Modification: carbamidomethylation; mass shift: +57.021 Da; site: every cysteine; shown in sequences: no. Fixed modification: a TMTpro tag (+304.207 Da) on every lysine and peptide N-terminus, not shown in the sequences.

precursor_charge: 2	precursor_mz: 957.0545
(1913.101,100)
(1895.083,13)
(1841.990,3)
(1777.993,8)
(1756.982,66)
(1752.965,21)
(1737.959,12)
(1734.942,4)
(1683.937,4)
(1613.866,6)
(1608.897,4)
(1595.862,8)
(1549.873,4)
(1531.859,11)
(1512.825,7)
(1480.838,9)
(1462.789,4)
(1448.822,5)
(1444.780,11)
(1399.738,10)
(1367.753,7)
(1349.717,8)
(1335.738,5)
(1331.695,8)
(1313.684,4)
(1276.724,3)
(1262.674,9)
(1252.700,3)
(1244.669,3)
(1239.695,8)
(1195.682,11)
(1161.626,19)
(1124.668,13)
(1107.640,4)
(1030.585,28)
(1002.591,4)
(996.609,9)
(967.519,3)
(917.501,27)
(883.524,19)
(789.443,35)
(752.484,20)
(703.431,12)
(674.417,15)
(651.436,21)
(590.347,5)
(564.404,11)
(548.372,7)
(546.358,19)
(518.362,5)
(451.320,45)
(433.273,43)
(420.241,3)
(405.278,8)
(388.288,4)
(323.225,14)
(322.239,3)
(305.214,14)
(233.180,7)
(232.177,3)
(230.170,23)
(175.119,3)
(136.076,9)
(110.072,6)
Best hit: QIQDQLMTSIK
P(correct): 99%
Could also be: none found
Calculated mass: 1912.0949 Da
Error: -0.2 ppm
Bonds covered: 10 of 10
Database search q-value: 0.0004
From protein: Phosducin-like protein 3 (PDCL3, A0A9F2WFL7)
Residues: 217-227
Labelled peaks:
(1913.101,100) "parent"
(1895.083,13) "?"
(1841.990,3) "?"
(1777.993,8) "?"
(1756.982,66) "?"
(1752.965,21) "?"
(1737.959,12) "?"
(1734.942,4) "?"
(1683.937,4) "?"
(1613.866,6) "?"
(1608.897,4) "?"
(1595.862,8) "?"
(1549.873,4) "?"
(1531.859,11) "?"
(1512.825,7) "?"
(1480.838,9) "y10"
(1462.789,4) "b10"
(1448.822,5) "?"
(1444.780,11) "b10-H2O"
(1399.738,10) "?"
(1367.753,7) "y9"
(1349.717,8) "b9"
(1335.738,5) "?"
(1331.695,8) "b9-H2O"
(1313.684,4) "?"
(1276.724,3) "?"
(1262.674,9) "b8"
(1252.700,3) "?"
(1244.669,3) "b8-H2O"
(1239.695,8) "y8"
(1195.682,11) "?"
(1161.626,19) "b7"
(1124.668,13) "y7"
(1107.640,4) "y7-NH3"
(1030.585,28) "b6"
(1002.591,4) "a6"
(996.609,9) "y6"
(967.519,3) "?"
(917.501,27) "b5"
(883.524,19) "y5"
(789.443,35) "b4"
(752.484,20) "y4"
(703.431,12) "?"
(674.417,15) "b3"
(651.436,21) "y3"
(590.347,5) "?"
(564.404,11) "y2"
(548.372,7) "?"
(546.358,19) "b2"
(518.362,5) "a2"
(451.320,45) "y1"
(433.273,43) "b1"
(420.241,3) "?"
(405.278,8) "a1"
(388.288,4) "?"
(323.225,14) "?"
(322.239,3) "?"
(305.214,14) "cleaved tag"
(233.180,7) "?"
(232.177,3) "?"
(230.170,23) "?"
(175.119,3) "?"
(136.076,9) "?"
(110.072,6) "?"

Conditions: The sample derives from Python bivittatus. Experimental condition: material: heart ventricle tissue; mixed: pooled feeding timepoints (TMT multiplex). Protein cleavage by trypsin. MS/MS acquired on Q Exactive HF-X. Charge deconvolution was applied to those fragments whose charge was readable.